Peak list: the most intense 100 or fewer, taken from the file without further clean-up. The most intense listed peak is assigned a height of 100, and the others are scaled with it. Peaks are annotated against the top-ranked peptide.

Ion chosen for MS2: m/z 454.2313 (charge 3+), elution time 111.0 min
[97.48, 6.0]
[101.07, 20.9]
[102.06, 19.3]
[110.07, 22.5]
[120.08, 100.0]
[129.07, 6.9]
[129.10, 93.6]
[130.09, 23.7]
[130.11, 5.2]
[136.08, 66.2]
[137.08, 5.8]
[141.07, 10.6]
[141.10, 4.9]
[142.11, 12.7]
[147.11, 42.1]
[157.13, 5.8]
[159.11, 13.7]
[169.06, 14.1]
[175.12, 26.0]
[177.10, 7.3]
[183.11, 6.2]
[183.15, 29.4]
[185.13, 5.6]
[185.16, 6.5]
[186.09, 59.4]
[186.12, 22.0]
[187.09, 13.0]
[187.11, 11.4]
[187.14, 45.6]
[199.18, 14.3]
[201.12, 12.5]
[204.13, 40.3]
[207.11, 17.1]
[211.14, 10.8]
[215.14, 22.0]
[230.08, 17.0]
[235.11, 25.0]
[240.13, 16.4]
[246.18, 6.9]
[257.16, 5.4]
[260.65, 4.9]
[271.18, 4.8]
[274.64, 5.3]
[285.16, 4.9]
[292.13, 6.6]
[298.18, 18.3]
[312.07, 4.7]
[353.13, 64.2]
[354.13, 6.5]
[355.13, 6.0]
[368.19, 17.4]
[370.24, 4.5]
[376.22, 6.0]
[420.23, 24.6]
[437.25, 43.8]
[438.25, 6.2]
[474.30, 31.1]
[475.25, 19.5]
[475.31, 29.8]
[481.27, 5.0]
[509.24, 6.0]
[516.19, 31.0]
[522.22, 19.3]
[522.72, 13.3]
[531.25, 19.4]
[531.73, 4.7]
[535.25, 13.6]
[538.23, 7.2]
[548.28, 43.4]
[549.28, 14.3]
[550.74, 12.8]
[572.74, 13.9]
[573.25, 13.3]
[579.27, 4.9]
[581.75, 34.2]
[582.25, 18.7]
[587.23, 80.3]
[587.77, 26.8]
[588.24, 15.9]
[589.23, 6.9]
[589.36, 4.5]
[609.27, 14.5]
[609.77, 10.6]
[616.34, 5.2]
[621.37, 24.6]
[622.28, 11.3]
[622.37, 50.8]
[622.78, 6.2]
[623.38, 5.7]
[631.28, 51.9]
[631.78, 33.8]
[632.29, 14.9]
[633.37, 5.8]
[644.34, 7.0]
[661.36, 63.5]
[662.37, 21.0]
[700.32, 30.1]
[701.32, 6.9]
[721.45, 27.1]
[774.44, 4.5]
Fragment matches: 147.11 = y1 +K; 204.13 = y2 +G; 353.13 = y3 +C[+45.9877]; 516.19 = y4 +Y; 587.23 = y5 +A; 700.32 = y6 +I; 186.12 = b2 +KG; 257.16 = b3 +A; 420.23 = b4 +Y; 548.28 = b5 +Q; 274.64 = b5++; 661.36 = b6 +L; 774.44 = b7 +I; 579.27 = b10++ +AYC[+45.9877]; 129.10 = y1-H2O; 130.09 = y1-NH3; 187.11 = y2-NH3; 240.13 = b3-NH3; 120.08 = b3-H2O++; 531.25 = b5-NH3; 644.34 = b6-NH3; 633.37 = a6; 292.13 = internal GAY; 101.07 = imm. Q; 136.08 = imm. Y; 130.11 = y1-H2O isotope; 137.08 = imm. Y isotope; 354.13 = y3 isotope; 549.28 = b5 isotope; 662.37 = b6 isotope; 701.32 = y6 isotope
Leading candidate: KGAYQLIAYC[+45.9877]GK
ID confidence: confident, 99%
Monoisotopic mass: 1359.6679 Da; Error: +3.1 ppm; Share of listed intensity explained: 44%; Neutral mass: 1359.672 Da; Order not fixed by the main ion series: K1-G2

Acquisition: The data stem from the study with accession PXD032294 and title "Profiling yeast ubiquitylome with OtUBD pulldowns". The sample was sourced from Saccharomyces cerevisiae. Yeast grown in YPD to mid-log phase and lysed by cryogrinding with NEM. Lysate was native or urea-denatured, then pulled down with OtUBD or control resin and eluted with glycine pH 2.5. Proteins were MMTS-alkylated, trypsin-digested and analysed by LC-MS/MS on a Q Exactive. Conditions of this sample: material: whole cell lysate, affinity pulldown eluate; medium: YPD; time: mid-exponential phase. The sample was digested using trypsin. What were the spectra measured on? Q Exactive.